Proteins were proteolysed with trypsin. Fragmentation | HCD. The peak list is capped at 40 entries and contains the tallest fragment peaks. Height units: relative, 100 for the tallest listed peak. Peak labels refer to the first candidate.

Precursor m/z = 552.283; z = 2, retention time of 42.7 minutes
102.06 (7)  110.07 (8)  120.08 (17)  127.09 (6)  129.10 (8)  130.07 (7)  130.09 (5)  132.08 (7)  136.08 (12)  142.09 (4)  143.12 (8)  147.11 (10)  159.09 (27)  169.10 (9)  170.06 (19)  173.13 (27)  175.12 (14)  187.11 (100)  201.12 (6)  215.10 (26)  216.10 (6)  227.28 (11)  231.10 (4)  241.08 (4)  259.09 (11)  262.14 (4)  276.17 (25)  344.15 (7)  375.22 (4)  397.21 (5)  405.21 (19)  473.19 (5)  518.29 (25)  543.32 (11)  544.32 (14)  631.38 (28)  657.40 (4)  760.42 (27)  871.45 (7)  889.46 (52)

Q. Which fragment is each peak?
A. y1 175.12, y2 276.17, y3 405.21, y4 518.29, y5 631.38, y6 760.42, y7 889.46, b2 215.10, b3 344.15, b4 473.19, y7-H2O 871.45, a2 187.11, internal ET 231.10, internal EE-H2O 241.08, internal EE 259.09, imm. E 102.06

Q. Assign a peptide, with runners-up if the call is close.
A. {"DVEELLETR": "high, 99%"}

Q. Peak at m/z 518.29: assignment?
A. What appears at m/z 518.29 is y4, namely the last 4 residues (LETR), charge 1+.

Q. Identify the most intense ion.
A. m/z 187.11 is labelled a2, which refers to the first 2 residues (DV), charge 1+, minus CO.

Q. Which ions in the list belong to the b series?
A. b2, b3 and b4.